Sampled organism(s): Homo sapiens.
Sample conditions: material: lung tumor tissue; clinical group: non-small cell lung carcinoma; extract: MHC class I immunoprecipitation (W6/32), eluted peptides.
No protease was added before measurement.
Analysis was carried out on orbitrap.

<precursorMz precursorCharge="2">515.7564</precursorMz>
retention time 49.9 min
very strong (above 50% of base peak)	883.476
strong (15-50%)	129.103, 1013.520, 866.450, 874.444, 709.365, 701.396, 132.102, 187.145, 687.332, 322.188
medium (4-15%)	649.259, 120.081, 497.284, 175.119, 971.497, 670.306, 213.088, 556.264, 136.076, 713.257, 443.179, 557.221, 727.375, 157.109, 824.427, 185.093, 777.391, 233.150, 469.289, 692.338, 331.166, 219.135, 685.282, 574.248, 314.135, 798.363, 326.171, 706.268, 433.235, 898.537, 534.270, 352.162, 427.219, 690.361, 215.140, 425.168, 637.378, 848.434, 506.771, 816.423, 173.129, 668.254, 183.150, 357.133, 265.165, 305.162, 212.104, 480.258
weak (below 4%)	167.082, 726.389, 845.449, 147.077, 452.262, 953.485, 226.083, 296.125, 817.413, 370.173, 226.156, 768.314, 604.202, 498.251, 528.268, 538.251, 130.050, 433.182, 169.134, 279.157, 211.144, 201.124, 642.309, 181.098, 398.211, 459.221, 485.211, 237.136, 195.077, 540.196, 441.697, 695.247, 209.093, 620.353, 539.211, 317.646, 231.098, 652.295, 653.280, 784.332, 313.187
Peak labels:
132.102: y1 +L
233.150: y2 +T
211.144: b2 +IP
326.171: b3 +D
427.219: b4 +T
556.264: b5 +E
670.306: b6 +N
798.363: b7 +Q
215.140: y2-H2O
687.332: y6-H2O
538.251: b5-H2O
652.295: b6-H2O
653.280: b6-NH3
183.150: a2
528.268: a5
642.309: a6
Interpretation: IPDTENQTL
Reliability: good
Alternative assignments: none
Modifications: none
Monoisotopic mass: 1029.4979 Da
Error: +0.4 ppm
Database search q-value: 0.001
Protein match: Sickle tail protein homolog (KIAA1217, Q5T5P2)
Position in protein: 1293-1301
Species: Homo sapiens
Neutral mass: 1029.498 Da
Residues whose order the peaks leave open: I1-P2
Probable co-eluting peptide: RPSGVPDRF (2+), giving y2 322.188, b5 497.284, y4 534.270, y6 690.361, b7 709.365, y7 777.391, y8 874.444